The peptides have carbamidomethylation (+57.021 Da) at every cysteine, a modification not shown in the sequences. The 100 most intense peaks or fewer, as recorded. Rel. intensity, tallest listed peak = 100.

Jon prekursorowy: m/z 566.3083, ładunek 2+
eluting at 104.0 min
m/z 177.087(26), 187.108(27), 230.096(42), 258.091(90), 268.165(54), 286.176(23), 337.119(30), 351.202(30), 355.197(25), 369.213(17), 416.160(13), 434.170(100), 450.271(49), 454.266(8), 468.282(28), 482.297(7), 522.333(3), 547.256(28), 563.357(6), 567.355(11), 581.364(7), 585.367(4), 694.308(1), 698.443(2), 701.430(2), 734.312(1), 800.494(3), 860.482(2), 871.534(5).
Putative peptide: VSVVSILPCSA (almost certain)
Mods: only the fixed ones
Formula: C49H86N12O16S
Order not fixed by the main ion series: V1-S2, V4-I6, S10-A11
Matched peaks:
- 434.17: y4
- 258.09: int. PC
- 268.17: b3-H2O
- 230.10: int. PC-CO
- 337.12: y3
- 547.26: y5
- 187.11: b2
- 177.09: y2
- 286.18: b3
- 416.16: y4-H2O
- 454.27: b5-H2O
- 585.37: b6
- 698.44: b7

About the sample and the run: The sample is from Salmo salar. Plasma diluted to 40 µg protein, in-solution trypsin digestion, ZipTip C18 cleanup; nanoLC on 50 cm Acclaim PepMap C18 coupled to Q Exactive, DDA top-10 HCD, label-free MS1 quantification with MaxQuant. The sample: material: blood plasma. Peptides were generated by digestion with trypsin. Acquired on Q Exactive.